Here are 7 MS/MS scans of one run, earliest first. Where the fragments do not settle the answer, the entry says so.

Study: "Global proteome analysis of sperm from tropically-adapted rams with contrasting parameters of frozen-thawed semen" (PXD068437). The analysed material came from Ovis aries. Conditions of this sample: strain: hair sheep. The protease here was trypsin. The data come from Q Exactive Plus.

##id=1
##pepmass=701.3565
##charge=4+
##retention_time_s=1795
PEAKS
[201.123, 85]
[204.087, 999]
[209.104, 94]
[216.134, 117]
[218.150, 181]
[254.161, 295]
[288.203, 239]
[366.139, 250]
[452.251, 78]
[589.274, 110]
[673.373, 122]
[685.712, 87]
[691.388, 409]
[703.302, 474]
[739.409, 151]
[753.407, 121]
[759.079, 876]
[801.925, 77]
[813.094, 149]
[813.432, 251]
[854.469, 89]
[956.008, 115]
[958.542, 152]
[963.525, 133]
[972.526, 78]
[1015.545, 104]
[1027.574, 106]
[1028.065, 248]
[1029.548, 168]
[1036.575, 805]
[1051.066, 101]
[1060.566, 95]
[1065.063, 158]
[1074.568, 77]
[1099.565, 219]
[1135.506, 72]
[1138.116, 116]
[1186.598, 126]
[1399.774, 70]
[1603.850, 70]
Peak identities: none made
ID: none found

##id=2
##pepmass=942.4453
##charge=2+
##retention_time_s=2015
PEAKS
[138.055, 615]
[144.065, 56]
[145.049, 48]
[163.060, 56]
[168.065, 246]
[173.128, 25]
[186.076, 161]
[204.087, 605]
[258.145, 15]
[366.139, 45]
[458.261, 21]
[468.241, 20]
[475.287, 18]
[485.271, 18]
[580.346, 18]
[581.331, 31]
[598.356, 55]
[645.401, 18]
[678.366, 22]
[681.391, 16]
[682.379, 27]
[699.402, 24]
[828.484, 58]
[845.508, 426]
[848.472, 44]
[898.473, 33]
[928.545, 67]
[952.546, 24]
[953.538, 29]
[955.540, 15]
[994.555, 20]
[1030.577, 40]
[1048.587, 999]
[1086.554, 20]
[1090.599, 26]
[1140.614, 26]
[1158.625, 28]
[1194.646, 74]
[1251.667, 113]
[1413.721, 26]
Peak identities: 475.287 is y4 | 258.145 is b3 | 485.271 is b5 | 598.356 is b6 | 699.402 is b7 | 458.261 is y4-NH3 | 468.241 is b5-NH3 | 580.346 is b6-H2O | 581.331 is b6-NH3 | 681.391 is b7-H2O | 682.379 is b7-NH3 | 173.128 is a2 | 138.055 is HexNAc fragment | 144.065 is HexNAc fragment | 168.065 is HexNAc-2H2O | 186.076 is HexNAc-H2O | 204.087 is HexNAc | 366.139 is HexHexNAc | 845.508 is Y0 | 1048.587 is Y1 | 1194.646 is Y1+Fuc | 1251.667 is Y2 | 1413.721 is Y3
ID: SLGLN[Glycan:HexNAc2Hex3Fuc1]LTK (confidence 0.90)

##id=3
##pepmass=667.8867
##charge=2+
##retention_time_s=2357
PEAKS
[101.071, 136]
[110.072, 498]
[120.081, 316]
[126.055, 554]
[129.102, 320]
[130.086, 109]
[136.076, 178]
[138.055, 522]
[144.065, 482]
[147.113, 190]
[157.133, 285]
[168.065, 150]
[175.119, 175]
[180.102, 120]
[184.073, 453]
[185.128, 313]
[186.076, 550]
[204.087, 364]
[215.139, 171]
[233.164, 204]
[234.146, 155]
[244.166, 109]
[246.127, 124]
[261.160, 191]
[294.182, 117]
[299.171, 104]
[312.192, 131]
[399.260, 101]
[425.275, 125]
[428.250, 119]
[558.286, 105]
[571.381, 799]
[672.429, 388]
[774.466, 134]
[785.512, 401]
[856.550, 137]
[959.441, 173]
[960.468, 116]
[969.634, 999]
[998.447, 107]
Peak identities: 147.113 is y1 | 571.381 is y5 | 672.429 is y6 | 785.512 is y7 | 856.550 is y8 | 185.128 is b2 | 399.260 is b4 | 129.102 is y1-H2O | 130.086 is y1-NH3 | 157.133 is a2 | 138.055 is HexNAc fragment | 144.065 is HexNAc fragment | 168.065 is HexNAc-2H2O | 186.076 is HexNAc-H2O | 204.087 is HexNAc | 969.634 is Y0 | 215.139 is internal IT | 294.182 is internal ITP-H2O | 312.192 is internal ITP | 425.275 is internal PTII
ID: LAITPTIIK with O-linked sugar of composition HexNAc1Hex1 (+365.132 Da) (unlocalised) (confidence 0.90)

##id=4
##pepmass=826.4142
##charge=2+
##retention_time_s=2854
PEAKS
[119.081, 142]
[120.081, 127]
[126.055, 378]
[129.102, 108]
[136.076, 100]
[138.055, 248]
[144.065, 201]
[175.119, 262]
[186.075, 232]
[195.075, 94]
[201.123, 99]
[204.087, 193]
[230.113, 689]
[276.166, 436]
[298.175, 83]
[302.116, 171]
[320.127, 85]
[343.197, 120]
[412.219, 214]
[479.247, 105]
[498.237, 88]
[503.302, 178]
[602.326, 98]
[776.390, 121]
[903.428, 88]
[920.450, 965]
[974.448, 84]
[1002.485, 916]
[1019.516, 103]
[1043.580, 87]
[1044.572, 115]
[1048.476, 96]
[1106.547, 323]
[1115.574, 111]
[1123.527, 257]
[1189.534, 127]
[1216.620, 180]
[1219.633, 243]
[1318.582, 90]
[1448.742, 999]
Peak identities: 175.119 is y1 | 276.166 is y2 | 920.450 is y8 | 1019.516 is y9 | 1106.547 is y10 | 1219.633 is y11 | 230.113 is b2 | 343.197 is b3 | 903.428 is y8-NH3 | 1002.485 is y9-NH3 | 412.219 is b4-H2O | 138.055 is HexNAc fragment | 144.065 is HexNAc fragment | 186.075 is HexNAc-H2O | 204.087 is HexNAc | 1448.742 is Y0 | 201.123 is internal IS | 298.175 is internal VPT
ID: TQISVPTMLSDTR + O-linked sugar of composition HexNAc1 (+203.079 Da) (site open) (confidence 0.90)

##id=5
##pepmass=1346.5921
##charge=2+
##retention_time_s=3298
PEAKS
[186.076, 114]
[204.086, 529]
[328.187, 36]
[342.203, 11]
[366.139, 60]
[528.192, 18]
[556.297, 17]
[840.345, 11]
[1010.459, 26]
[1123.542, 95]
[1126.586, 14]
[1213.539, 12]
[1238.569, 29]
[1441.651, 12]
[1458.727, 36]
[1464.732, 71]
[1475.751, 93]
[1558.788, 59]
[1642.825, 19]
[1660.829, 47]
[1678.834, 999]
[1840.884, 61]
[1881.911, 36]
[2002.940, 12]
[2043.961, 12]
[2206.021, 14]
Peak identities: none made
ID: no peptide assigned

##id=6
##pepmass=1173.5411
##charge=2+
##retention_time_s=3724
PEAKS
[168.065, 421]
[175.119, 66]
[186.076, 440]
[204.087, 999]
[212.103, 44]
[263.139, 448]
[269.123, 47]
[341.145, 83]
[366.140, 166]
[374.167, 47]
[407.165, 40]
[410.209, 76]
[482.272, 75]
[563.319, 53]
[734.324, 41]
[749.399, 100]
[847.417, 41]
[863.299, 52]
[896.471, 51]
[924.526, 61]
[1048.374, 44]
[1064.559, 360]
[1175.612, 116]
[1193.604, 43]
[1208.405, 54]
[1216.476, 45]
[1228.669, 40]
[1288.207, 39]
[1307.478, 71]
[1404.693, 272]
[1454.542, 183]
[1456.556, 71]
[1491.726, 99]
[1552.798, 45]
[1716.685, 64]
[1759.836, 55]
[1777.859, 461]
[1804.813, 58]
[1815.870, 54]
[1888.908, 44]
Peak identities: 563.319 is y5 | 749.399 is y6 | 896.471 is y7 | 1064.559 is y9 | 1193.604 is y10 | 1404.693 is y12 | 1491.726 is y13 | 374.167 is b4 | 269.123 is b3-H2O | 168.065 is HexNAc-2H2O | 186.076 is HexNAc-H2O | 204.087 is HexNAc | 366.140 is HexHexNAc | 1777.859 is Y0 | 212.103 is internal PN | 341.145 is internal PNE
ID: GTQSPNEPAFWTMLAK, carrying O-linked sugar of composition HexNAc2Hex1 (+568.212 Da) at an undetermined site (confidence 0.90)

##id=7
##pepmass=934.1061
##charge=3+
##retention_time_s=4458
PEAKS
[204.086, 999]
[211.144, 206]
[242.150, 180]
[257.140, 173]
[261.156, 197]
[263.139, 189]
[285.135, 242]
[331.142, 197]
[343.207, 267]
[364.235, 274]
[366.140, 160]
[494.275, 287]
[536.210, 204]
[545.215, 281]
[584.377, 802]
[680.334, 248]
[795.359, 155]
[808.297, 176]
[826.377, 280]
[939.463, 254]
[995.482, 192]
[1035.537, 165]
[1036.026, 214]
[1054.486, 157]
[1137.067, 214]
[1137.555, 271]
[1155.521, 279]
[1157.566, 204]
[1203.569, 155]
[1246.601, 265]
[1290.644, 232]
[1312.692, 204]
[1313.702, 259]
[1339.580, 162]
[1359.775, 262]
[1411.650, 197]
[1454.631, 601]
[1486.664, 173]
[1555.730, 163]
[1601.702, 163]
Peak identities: none made
ID: no reliable match